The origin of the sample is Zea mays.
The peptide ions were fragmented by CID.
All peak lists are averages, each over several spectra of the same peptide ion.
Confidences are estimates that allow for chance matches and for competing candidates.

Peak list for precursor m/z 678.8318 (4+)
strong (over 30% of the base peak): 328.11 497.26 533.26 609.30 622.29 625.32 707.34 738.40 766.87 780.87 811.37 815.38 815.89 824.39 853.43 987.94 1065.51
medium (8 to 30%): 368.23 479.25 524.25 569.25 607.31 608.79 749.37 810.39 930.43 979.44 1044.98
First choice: PTHYHILHDEIGFSPDDLQELVH, 90%
Intensity explained: 85%
Bonds covered: 10 of 22
Order taken from the database: P1-I6, L7-E10, I11-G12, P15-D16, L21-H23
Assignments:
* 328.11 = PDD internal
* 368.23 = y3
* 479.25 = y4-H2O
* 497.26 = y4
* 524.25 = y9-H2O²⁺
* 533.26 = y9²⁺
* 569.25 = PDDLQ internal
* 607.31 = y5-H2O
* 622.29 = b10²⁺
* 625.32 = y5
* 707.34 = b12²⁺
* 738.40 = y6
* 749.37 = b6
* 780.87 = b13²⁺
* 815.38 = b14-H2O²⁺
* 815.89 = b14-H2O²⁺ iso1
* 824.39 = b14²⁺
* 853.43 = y7
* 930.43 = b16²⁺
* 987.94 = b17²⁺
* 1065.51 = y9